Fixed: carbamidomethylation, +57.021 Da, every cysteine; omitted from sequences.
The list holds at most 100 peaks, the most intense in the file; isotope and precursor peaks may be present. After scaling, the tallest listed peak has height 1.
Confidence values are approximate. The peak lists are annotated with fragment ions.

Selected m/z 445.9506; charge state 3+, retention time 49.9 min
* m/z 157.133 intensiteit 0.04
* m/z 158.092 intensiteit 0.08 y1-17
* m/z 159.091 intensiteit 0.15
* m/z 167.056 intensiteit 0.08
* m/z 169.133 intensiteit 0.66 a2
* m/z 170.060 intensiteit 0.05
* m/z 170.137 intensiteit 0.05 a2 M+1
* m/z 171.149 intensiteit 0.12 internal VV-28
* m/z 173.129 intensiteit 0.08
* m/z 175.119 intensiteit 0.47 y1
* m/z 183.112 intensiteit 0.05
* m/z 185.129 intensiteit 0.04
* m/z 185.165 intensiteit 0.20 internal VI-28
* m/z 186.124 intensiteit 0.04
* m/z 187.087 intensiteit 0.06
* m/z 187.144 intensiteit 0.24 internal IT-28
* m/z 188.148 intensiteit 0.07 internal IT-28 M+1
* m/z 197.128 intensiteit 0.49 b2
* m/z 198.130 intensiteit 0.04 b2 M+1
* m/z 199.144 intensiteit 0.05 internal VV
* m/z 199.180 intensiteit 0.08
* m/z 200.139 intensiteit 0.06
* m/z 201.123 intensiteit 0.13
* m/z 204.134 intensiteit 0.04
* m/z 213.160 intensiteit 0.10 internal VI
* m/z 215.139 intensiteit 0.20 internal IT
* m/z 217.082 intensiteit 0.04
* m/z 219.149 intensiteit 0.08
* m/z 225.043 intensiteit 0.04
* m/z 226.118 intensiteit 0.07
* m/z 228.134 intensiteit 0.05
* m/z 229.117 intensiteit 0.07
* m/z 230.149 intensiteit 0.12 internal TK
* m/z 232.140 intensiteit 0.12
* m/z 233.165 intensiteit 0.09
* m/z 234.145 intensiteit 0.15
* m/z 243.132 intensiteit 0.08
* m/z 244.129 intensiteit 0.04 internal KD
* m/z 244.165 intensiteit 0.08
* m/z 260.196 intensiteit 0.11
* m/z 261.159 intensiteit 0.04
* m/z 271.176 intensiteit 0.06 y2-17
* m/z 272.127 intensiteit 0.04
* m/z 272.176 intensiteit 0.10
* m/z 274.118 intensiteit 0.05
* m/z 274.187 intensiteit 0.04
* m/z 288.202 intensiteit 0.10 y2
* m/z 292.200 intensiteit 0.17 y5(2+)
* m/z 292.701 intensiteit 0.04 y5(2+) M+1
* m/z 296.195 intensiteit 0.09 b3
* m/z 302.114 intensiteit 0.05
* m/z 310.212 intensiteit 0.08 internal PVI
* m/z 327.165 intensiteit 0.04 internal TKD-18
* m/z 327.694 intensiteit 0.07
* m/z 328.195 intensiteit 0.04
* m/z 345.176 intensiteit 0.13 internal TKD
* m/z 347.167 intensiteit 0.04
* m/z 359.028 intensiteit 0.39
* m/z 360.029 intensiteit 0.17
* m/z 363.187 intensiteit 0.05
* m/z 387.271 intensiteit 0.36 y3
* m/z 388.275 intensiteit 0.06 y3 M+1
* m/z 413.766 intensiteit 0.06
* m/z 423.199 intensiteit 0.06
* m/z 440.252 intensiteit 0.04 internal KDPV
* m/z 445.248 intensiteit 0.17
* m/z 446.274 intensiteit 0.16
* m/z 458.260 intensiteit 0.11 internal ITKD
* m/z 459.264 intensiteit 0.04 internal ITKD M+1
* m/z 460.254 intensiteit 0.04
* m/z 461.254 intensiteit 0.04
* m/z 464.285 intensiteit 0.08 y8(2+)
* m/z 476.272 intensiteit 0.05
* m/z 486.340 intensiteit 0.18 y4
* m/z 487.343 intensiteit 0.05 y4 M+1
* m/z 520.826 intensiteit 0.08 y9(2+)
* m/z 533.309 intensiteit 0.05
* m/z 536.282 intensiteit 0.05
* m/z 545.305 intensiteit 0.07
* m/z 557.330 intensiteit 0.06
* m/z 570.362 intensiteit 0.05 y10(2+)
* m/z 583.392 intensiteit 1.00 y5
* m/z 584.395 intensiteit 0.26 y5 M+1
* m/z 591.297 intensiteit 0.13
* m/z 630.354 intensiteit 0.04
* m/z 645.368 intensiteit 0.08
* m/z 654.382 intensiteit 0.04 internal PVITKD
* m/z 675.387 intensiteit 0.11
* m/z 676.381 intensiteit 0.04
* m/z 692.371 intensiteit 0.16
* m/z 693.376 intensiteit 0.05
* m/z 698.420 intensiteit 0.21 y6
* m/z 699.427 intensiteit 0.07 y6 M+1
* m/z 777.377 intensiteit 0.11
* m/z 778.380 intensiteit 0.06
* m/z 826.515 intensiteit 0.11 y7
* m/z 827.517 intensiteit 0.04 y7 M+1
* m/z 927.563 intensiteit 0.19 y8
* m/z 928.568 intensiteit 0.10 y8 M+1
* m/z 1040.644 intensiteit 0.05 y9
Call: VPVITKDPVVIR
Confidence in the match: near certain, 99%
Molecular formula: C62H110N16O16 | Error: +1.0 ppm | Explained intensity: 60% | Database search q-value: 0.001 | Neutral mass: 1334.830 Da | Residues the ladder does not order: V1-P2

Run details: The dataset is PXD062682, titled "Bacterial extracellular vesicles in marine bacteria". Recorded for this sample: organism: marine metagenome; setting: surface seawater, about 6 m depth, South Pacific Ocean. The peptides come from proteins digested with trypsin. Fragment spectra were generated by HCD and measured on Q Exactive HF.